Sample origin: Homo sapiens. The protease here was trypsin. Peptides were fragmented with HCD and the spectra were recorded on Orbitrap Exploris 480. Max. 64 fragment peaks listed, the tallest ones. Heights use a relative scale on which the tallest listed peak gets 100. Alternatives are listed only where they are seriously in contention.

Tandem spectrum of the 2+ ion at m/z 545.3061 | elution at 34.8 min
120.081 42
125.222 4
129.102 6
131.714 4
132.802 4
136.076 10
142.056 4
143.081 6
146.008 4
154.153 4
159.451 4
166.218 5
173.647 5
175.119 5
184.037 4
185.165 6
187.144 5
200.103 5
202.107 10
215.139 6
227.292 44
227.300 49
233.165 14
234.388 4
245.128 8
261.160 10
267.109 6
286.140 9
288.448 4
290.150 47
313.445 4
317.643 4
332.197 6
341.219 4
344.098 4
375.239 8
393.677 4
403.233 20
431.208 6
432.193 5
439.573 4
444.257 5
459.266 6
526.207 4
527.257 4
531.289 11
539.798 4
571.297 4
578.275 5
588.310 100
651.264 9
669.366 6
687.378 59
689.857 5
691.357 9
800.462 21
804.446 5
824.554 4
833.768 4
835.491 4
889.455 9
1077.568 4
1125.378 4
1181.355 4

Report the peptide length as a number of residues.
Residues: 11.

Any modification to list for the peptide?
No modifications to list.

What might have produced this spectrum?
* AAFLVGSATPR | firm, 99%

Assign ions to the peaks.
y1: 175.119
y4: 444.257
y5: 531.289
y6: 588.310
y7: 687.378
y8: 800.462
b2: 143.081
b3: 290.150
b4: 403.233
y7-H2O: 669.366
a4: 375.239
int. FL-CO: 233.165
int. FL: 261.160
int. AFL: 332.197
F immonium: 120.081

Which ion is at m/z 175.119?
m/z 175.119 is y1: the last residue (R), charge 1+.

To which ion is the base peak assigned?
The peak at m/z 588.310 is y6: the last 6 residues (GSATPR), charge 1+.

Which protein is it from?
Amine oxidase [copper-containing] 3 (AOC3, Q16853), residues 575 to 585.